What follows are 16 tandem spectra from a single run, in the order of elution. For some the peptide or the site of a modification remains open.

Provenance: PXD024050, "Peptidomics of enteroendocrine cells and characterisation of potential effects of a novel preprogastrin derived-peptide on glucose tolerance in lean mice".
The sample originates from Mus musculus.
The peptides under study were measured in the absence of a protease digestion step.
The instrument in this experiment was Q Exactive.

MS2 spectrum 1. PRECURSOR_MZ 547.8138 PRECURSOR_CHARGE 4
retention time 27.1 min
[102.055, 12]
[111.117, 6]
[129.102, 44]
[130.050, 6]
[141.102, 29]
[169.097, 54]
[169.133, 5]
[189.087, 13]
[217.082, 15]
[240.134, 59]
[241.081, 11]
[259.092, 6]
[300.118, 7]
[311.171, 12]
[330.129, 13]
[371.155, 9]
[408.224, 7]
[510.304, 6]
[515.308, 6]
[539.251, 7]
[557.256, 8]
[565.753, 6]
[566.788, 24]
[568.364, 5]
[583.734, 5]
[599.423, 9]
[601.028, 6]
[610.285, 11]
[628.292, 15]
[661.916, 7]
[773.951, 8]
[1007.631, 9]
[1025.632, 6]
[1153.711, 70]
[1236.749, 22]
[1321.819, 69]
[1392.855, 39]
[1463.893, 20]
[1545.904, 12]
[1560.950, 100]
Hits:
#1 SETAPAAPAAPAPVEKTPVKKK: fairly high
Ion assignments: Imm-E 102.055, y1-H2O 129.102, int AP-CO 141.102, int AP 169.097, a2 189.087, b2 217.082, int APA 240.134, b3-H2O 300.118, int APAA 311.171, b4-H2O 371.155, int PAAPA 408.224, b6-H2O 539.251, b6 557.256, y10-H2O(2+) 568.364, y5 599.423, b7-H2O 610.285, b7 628.292, y12 1321.819, y13 1392.855, y14 1463.893, y15 1560.950

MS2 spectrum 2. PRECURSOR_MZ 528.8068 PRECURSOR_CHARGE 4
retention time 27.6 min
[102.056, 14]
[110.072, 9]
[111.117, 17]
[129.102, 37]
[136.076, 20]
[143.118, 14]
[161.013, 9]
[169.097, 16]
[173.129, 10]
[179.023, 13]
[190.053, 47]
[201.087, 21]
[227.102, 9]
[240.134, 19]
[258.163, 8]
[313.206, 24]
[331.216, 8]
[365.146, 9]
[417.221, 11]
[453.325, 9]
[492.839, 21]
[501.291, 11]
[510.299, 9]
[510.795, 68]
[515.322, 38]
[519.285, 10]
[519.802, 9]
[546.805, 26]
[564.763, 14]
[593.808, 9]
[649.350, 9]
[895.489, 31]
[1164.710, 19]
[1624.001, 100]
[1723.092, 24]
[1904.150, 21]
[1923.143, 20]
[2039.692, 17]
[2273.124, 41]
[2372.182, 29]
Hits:
#1 (+42.01)-M(+15.99)EAVPEKKKKVATVPGTLK: low
Ion assignments: Imm-E 102.056, y1-H2O 129.102, b1 190.053, y5(2+) 258.163, y5 515.322, y15 1624.001, y16 1723.092, y18 1923.143

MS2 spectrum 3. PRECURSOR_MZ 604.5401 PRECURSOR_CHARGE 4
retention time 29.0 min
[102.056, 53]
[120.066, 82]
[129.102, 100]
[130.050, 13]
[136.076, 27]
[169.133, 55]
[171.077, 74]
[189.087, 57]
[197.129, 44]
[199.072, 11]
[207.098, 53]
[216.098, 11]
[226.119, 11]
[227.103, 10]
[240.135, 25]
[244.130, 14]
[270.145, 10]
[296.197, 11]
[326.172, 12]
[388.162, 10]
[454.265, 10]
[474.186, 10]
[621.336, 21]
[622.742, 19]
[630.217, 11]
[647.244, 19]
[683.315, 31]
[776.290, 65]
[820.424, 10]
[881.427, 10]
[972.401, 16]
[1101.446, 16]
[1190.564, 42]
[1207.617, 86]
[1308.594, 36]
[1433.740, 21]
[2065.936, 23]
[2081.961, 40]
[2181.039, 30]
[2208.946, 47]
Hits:
#1 KDENC(+57.02)EPVEKPEDKSQPVVST: fairly high
Ion assignments: y1-H2O 102.056, y1 120.066, y2-H2O 189.087, y2 207.098, b2-H2O 226.119, b2-NH3 227.103, b2 244.130, int PVV 296.197, int EPV 326.172, int PVEK 454.265, b5-NH3 630.217, b5 647.244, b6 776.290, y15(2+) 820.424, b8 972.401, b9 1101.446, b11-H2O 1308.594

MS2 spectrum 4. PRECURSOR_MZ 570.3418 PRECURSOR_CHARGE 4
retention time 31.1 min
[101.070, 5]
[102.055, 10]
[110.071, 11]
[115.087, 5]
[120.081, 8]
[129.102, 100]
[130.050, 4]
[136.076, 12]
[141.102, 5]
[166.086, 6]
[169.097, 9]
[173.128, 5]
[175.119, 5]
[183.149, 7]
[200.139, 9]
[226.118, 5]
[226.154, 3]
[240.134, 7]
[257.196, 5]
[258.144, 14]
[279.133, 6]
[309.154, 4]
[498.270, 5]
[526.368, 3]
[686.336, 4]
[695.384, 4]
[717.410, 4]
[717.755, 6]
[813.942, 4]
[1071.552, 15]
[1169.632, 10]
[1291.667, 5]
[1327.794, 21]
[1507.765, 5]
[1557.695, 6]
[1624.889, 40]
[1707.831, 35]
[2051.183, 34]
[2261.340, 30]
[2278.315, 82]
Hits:
#1 KVVAKKPAEKKPTTEEKKPAA: fairly high
Ion assignments: Imm-E 102.055, y3-H2O 240.134, y3 258.144, b5 526.368, y20(3+) 717.410, y10 1071.552, y15 1624.889, y19 2051.183

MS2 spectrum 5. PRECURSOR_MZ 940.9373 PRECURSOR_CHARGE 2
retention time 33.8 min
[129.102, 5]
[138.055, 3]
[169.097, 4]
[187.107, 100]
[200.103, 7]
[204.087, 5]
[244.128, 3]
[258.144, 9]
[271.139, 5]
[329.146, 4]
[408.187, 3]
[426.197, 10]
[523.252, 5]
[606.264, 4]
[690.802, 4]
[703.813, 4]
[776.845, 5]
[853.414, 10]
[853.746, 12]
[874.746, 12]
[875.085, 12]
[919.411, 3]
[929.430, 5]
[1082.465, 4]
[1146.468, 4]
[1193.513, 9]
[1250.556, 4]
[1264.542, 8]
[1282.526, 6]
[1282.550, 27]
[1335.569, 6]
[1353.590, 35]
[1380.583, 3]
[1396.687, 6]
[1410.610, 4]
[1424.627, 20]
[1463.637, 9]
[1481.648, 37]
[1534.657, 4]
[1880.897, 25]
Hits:
#1 SSGPPPPSGSSGSEAAAGAAAPA: fairly high
Ion assignments: y2-H2O 169.097, y2 187.107, int AAG 200.103, y3 258.144, int AAAG 271.139, b4 329.146, b5-H2O 408.187, b5 426.197, b6 523.252, b13 1082.465, b14-H2O 1193.513, b15-H2O 1264.542, b15 1282.550, b16-H2O 1335.569, b16 1353.590, b17 1424.627, b18-H2O 1463.637, b18 1481.648

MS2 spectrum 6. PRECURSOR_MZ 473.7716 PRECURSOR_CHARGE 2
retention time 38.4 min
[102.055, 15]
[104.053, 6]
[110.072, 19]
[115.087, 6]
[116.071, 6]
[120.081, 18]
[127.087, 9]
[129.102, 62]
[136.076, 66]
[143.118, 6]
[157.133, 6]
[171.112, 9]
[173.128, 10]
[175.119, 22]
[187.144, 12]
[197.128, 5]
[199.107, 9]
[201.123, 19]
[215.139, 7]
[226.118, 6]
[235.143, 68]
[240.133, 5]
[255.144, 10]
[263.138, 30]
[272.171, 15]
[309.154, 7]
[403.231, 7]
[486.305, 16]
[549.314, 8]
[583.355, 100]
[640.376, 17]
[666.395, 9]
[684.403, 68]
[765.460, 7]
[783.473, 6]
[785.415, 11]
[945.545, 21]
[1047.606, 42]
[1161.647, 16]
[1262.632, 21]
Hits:
#1 YVTPTIPR: high
Ion assignments: Imm-Y 136.076, int TP-CO 171.112, int VT-CO 173.128, y1 175.119, int TI-CO 187.144, int TI-H2O 197.128, int TP 199.107, int VT 201.123, int TI 215.139, a2 235.143, y2-NH3 255.144, b2 263.138, y2 272.171, y4 486.305, y5 583.355, y6-H2O 666.395, y6 684.403, y7-H2O 765.460, y7 783.473

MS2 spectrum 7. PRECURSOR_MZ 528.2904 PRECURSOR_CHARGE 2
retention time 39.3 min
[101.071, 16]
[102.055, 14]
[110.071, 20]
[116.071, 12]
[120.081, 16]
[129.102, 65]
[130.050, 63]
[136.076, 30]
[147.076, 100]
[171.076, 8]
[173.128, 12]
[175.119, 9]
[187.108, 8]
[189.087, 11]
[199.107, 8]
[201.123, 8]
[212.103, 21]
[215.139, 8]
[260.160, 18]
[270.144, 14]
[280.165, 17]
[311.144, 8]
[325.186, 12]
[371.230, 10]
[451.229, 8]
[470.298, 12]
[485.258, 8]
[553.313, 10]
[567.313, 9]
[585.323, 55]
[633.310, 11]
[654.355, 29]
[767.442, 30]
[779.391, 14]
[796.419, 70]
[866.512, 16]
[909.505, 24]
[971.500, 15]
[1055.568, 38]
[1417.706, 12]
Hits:
#1 KLEVDPNIQ: high
Ion assignments: Imm-Q 101.071, Imm-E 102.055, y1-NH3 130.050, y1 147.076, int PN 212.103, y2 260.160, int PNI 325.186, b3 371.230, b4 470.298, b5-H2O 567.313, b5 585.323, b7-NH3 779.391, b7 796.419, b8 909.505, precursor 1055.568

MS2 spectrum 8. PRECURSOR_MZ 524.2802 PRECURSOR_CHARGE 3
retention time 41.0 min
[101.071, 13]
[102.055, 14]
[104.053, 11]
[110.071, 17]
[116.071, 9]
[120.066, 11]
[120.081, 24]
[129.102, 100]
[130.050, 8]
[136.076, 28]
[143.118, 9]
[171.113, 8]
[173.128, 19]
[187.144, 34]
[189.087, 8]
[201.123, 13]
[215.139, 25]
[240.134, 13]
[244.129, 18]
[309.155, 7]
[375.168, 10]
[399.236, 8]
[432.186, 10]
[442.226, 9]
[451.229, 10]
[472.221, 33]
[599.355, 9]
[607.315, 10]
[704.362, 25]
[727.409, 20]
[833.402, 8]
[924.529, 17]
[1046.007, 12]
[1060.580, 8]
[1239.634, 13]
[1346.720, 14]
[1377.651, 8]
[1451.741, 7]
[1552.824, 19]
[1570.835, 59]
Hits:
#1 (+42.01)-SIRVTQKSYKMST: fairly high
Ion assignments: Imm-Q 101.071, a1 102.055, Imm-M 104.053, y1 120.066, b1 130.050, Imm-Y 136.076, y2-H2O 189.087, a2 215.139, b3 399.236, b5 599.355, b6 727.409, b8-H2O 924.529, b11-H2O 1346.720, precursor 1570.835

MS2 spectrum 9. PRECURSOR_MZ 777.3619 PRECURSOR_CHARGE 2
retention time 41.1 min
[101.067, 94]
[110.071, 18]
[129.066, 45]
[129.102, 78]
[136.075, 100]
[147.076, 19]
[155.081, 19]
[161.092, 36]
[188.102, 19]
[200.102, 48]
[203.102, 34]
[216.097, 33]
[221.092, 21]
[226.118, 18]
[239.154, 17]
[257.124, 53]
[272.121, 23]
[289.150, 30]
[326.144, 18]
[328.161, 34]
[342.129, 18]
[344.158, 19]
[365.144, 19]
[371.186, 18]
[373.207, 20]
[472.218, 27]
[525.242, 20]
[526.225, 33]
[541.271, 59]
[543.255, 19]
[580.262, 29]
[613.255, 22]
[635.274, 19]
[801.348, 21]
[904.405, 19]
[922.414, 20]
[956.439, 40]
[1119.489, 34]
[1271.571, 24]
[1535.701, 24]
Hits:
#1 NTQGAASSLGSYGAQAA: fairly high
Ion assignments: Imm-Y 136.075, y2 161.092, a2 188.102, int GAA 200.102, b2 216.097, int QGA 257.124, y3-NH3 272.121, y3 289.150, b3-H2O 326.144, int QGAA 328.161, b3 344.158, int GSYG 365.144, b5 472.218, b6-H2O 525.242, b6-NH3 526.225, b6 543.255, y6 580.262, b7-NH3 613.255, b11-H2O 956.439, b12-H2O 1119.489

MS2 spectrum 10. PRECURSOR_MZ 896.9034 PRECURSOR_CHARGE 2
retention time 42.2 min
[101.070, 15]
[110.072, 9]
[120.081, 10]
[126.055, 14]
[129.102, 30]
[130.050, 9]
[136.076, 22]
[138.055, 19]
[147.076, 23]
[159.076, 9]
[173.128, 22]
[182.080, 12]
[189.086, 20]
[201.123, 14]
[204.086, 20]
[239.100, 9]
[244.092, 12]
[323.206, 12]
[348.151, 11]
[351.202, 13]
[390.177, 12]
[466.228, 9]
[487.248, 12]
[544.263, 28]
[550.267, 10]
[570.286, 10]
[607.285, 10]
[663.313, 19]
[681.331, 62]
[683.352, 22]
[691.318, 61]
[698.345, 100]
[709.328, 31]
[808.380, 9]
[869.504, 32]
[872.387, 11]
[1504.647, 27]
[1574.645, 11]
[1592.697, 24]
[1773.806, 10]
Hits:
#1 SALDSTSSSMQPGPVSNQ: fairly high
Ion assignments: Imm-Q 101.070, y1-NH3 130.050, y1 147.076, b2 159.076, y2-NH3 244.092, y3 348.151, int PGPV 351.202, y7 698.345

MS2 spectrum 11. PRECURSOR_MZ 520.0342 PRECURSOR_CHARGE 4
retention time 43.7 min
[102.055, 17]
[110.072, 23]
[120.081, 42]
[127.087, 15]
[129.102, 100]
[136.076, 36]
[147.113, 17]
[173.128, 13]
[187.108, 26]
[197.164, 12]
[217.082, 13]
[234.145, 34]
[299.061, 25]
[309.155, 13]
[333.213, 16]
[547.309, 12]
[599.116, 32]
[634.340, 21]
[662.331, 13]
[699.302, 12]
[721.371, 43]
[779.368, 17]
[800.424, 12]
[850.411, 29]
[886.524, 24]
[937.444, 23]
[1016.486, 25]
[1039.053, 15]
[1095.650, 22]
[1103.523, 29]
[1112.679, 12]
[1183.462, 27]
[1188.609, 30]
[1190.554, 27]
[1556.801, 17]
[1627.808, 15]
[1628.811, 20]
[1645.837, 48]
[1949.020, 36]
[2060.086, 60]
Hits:
#1 KIETRDGKLVSESSDVVSK: high
Ion assignments: Imm-E 102.055, y1-H2O 129.102, y1 147.113, y2 234.145, y3 333.213, y5 547.309, y6 634.340, y7 721.371, b7 800.424, y8 850.411, y9 937.444, precursor(2+) 1039.053, b15-NH3 1628.811, b15 1645.837, y18 1949.020

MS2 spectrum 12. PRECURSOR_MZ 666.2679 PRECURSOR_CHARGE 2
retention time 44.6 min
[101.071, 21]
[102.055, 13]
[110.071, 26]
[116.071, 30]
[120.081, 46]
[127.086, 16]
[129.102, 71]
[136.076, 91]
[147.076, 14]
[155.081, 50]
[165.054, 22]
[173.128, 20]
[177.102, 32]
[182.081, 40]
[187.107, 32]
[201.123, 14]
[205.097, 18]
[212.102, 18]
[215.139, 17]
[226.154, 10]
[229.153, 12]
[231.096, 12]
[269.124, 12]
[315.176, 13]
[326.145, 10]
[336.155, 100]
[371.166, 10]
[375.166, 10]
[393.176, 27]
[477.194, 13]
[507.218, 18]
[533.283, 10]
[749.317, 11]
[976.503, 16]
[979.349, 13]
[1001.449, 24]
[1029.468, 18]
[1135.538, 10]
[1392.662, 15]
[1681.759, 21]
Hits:
#1 GFGGDGGNYGGGPGY: fairly high
Ion assignments: Imm-F 120.081, Imm-Y 136.076, a2 177.102, y1 182.081, b2 205.097, int GGP 212.102, int GGGP 269.124, y3 336.155, y4-H2O 375.166, y4 393.176, y6 507.218, b12-NH3 979.349

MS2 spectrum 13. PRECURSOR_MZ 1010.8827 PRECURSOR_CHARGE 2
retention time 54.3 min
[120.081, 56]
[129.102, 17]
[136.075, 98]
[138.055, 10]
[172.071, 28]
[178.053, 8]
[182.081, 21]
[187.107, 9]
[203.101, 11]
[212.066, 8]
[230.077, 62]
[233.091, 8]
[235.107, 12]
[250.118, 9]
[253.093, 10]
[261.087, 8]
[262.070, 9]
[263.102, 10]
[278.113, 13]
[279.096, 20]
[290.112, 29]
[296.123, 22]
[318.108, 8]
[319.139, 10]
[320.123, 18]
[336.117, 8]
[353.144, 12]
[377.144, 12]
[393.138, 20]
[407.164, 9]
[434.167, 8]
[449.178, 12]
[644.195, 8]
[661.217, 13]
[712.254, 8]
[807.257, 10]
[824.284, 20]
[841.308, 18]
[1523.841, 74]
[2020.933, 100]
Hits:
#1 DNYGGGNYGSGSYNDFGNY: fairly high
Ion assignments: Imm-F 120.081, Imm-Y 136.075, int GN 172.071, y1 182.081, b2-H2O 212.066, b2 230.077, int DF-CO 235.107, int DF 263.102, y2-H2O 278.113, y2-NH3 279.096, y2 296.123, int FGN 319.139, int DFG 320.123, y3-NH3 336.117, y3 353.144, int NDF 377.144, b3 393.138, int NDFG 434.167, b7-NH3 661.217, y6-NH3 712.254, b8-NH3 824.284, b8 841.308

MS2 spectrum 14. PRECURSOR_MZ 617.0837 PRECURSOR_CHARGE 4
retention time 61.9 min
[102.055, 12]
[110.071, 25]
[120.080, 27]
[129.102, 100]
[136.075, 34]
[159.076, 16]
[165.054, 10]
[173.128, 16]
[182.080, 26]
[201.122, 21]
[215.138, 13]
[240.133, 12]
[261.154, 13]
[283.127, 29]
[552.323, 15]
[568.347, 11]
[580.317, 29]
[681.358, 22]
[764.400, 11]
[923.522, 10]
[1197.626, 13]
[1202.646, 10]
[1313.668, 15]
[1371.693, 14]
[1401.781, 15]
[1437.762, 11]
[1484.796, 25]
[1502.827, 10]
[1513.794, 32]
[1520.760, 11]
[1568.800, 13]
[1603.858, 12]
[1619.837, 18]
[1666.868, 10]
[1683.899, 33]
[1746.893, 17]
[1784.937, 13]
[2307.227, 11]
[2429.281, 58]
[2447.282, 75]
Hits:
#1 ASVKGHTTGLSLNNERLYKLTY: fairly high
Ion assignments: Imm-E 102.055, Imm-H 110.071, Imm-Y 136.075, b2 159.076, y1 182.080, b3-H2O 240.133, y2 283.127, a6 552.323, b6 580.317, b7 681.358, b8-H2O 764.400, y21(2+) 1197.626, y10 1313.668, y12 1513.794, y14-NH3 1666.868, y14 1683.899, y15 1784.937, y20 2307.227

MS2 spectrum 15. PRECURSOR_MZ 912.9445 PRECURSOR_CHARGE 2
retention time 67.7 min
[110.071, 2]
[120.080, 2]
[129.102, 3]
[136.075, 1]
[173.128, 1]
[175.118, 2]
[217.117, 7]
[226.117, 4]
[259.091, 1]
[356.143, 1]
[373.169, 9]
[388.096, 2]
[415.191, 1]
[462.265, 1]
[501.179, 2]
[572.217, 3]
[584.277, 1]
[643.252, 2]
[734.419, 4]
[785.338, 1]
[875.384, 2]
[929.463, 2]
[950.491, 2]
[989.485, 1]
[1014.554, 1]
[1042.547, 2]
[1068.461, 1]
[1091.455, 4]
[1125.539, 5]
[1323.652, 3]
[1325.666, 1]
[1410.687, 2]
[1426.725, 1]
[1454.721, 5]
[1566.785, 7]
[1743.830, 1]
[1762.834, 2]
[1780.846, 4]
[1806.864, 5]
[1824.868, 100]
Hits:
#1 (+42.01)-TDRSPFETDMLTLTR: fairly high
Ion assignments: Imm-F 120.080, y1 175.118, b2 259.091, b3 415.191, y6 734.419, b7 875.384, y8 950.491, b9 1091.455, y11 1323.652, y12 1410.687, y13 1566.785, precursor 1824.868

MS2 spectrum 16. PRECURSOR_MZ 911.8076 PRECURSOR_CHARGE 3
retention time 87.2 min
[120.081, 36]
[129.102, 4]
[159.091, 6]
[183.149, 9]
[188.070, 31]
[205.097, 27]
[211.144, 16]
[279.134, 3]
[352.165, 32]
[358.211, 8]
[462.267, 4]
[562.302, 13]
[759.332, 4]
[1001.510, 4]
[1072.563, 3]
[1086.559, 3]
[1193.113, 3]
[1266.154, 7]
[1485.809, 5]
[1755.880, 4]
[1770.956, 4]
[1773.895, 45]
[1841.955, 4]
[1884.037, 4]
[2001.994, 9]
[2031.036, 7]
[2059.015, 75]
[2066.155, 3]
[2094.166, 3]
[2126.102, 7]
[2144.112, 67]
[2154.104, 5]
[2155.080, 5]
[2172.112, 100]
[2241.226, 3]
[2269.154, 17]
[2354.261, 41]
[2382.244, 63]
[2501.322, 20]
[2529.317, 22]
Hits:
#1 (+42.01)-MDNKLDVFRRELVDVEGIPLFW: fairly high
Ion assignments: Imm-F 120.081, Imm-W 159.091, int IP-CO 183.149, y1 205.097, int IP 211.144, y2 352.165, int PLF 358.211, y4 562.302, b6 759.332, b16(2+) 1001.510, b18(2+) 1086.559, b14-H2O 1755.880, b14 1773.895, b16 2001.994, a17 2031.036, b17 2059.015, a18 2144.112, b18-H2O 2154.104, b18-NH3 2155.080, b18 2172.112, b19 2269.154, a20 2354.261, b20 2382.244, a21 2501.322, b21 2529.317